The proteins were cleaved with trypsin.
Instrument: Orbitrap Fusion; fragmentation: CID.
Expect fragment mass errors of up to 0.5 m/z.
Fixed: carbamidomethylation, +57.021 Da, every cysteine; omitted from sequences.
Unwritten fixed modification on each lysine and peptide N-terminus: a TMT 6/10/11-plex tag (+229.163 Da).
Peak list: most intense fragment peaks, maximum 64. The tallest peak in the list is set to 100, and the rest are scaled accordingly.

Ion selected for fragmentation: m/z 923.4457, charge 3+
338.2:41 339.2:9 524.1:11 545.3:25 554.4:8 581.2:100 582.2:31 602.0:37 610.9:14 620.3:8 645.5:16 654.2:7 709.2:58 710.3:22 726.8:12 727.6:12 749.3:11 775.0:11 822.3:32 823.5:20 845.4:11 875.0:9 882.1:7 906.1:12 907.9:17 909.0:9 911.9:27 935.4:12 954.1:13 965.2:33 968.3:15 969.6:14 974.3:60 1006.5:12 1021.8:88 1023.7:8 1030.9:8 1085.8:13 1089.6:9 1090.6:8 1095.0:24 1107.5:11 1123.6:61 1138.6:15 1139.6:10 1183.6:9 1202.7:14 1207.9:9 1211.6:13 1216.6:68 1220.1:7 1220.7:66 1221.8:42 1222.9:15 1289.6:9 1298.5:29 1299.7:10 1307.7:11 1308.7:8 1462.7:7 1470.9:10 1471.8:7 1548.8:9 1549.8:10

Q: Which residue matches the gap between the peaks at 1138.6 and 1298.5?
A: Measured gap 159.9 versus residue mass 160.0: a match to cysteine (C) with carbamidomethylation.

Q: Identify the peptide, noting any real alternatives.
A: YVQEGEATISYCSQTLQGWYR (99%)

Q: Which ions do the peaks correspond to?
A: 338.2 y2, 524.1 y3, 581.2 y4, 709.2 y5, 822.3 y6, 1138.6 y9, 1298.5 y10, 1548.8 y12, 775.0 y12^2, 882.1 y14^2, 620.3 b3, 749.3 b4, 935.4 b6, 1006.5 b7, 1107.5 b8, 554.4 b8^2, 1220.7 b9, 1307.7 b10, 654.2 b10^2, 974.3 b15^2, 1030.9 b16^2, 1095.0 b17^2, 1089.6 b8-H2O, 1202.7 b9-H2O, 1289.6 b10-H2O, 645.5 b10-H2O^2, 726.8 b11-H2O^2, 965.2 b15-H2O^2, 1021.8 b16-H2O^2, 582.2 y4+i, 710.3 y5+i, 823.5 y6+i, 1139.6 y9+i, 1221.8 b9+i, 1299.7 y10+i, 1308.7 b10+i, 1549.8 y12+i